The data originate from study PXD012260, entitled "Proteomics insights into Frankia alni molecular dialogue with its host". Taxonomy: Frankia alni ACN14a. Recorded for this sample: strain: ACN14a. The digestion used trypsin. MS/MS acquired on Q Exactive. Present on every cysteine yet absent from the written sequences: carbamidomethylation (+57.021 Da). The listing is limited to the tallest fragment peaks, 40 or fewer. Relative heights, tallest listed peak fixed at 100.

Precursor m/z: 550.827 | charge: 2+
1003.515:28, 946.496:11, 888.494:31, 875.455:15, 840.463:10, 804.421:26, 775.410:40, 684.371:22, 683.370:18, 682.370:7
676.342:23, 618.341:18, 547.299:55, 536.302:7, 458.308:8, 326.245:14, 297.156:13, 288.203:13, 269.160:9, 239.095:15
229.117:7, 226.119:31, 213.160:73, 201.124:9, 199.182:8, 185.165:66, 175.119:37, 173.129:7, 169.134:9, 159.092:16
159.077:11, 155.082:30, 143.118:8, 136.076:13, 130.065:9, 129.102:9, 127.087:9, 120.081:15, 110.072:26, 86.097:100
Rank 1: VLIVEPGAFR (confidence 99%)
Mods: none; Intensity explained: 62%; Cleavages seen: 5 of 9; Protein: 3-ketoacyl-acyl carrier protein oxidoreductase (Partial match) (FRAAL3642, Q0RJM7); Protein positions: 299-308; Species: Frankia alni; Precursor neutral mass: 1099.639 Da; Order not fixed by the main ion series: V1-L2, P6-F9
Identified fragments: 86.10 (imm. L/I), 120.08 (imm. F), 127.09 (int. PG-CO), 155.08 (int. PG), 175.12 (y(1)), 185.17 (a(2)), 201.12 (int. VE-CO), 213.16 (b(2)), 226.12 (int. PGA), 229.12 (int. VE), 326.25 (b(3)), 547.30 (y(5)), 676.34 (y(6)), 775.41 (y(7)), 888.49 (y(8))